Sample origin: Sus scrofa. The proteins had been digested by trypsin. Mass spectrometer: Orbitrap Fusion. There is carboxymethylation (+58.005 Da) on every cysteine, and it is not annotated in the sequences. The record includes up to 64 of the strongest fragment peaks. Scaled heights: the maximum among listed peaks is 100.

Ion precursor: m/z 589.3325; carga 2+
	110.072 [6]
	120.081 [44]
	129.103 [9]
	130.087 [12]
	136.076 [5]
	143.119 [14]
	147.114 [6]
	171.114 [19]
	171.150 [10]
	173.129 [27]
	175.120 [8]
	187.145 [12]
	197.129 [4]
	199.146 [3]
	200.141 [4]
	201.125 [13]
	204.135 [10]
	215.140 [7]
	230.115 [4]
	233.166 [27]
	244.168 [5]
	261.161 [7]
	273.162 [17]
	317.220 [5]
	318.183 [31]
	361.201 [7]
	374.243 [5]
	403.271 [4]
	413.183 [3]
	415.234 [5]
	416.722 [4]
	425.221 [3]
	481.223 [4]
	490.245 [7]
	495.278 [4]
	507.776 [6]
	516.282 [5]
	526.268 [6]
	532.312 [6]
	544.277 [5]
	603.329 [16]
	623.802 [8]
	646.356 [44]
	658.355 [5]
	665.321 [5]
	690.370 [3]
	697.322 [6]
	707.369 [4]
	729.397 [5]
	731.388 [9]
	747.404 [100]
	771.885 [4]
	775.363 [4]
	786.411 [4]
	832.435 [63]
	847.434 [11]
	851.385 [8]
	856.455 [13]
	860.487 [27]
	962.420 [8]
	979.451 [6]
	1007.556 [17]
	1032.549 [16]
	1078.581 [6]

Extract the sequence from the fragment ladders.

The precursor's neutral mass is 1176.650 Da, given m/z 589.3325 and charge 2+.

Start at 19.018 (water plus a proton) and follow the y series from the C-terminus:
y1 147.114: +128.096 = K
y2 204.135: +57.021 = G
y3 317.220: +113.085 = L/I
y4 374.243: +57.023 = G
y? 747.404: +373.161 = a stretch that the mass alone does not identify
y? 860.487: +113.083 = L/I
y? 1007.556: +147.069 = F
Between the last y ion and the whole peptide (MH+): 170.10 = maybe A + V, or G + L/I; order not shown

Reading the b ions from the N-terminus, with a proton (1.007) as the start:
b2 171.114: +170.107 = maybe A + V, or G + L/I; order not shown
b3 318.183: +147.069 = F
b5 532.312: +214.129 = maybe L/I + T; order not shown
b? 646.356: +114.044 = perhaps N, or G + G

Given the precursor mass, the b ion at 532.312 and the y ion at 747.404 break bonds that are 101.05 apart: T
Given the precursor mass, the b ion at 646.356 and the y ion at 374.243 break bonds that are 158.07 apart: maybe A + S, or G + T; order not shown

These singly charged ions give only part of the sequence: <170.107>FLT<114.044><158.07>GLGK. Mass does not tell L from I, so L stands for either.

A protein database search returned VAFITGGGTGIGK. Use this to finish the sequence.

170.107 = VA (calculated 170.106)
114.044 = GG (calculated 114.043)
158.07 = GT (calculated 158.069)
Total: 1176.650 Da calculated, 1176.650 Da from the precursor.

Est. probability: 0.99
Assignments:
| m/z | ion |
|---|---|
| 120.081 | immonium F |
| 129.103 | y1-H2O |
| 130.087 | y1-NH3 |
| 143.119 | a2 |
| 147.114 | y1 |
| 171.114 | b2 |
| 187.145 | int. IT-CO |
| 197.129 | int. IT-H2O |
| 204.135 | y2 |
| 215.140 | int. IT |
| 233.166 | int. FI-CO |
| 261.161 | int. FI |
| 317.220 | y3 |
| 318.183 | b3 |
| 374.243 | y4 |
| 495.278 | y11-H2O^2+ |
| 532.312 | b5 |
| 646.356 | b7 |
| 729.397 | y9-H2O |
| 747.404 | y9 |
| 786.411 | b9-H2O |
| 860.487 | y10 |
| 1007.556 | y11 |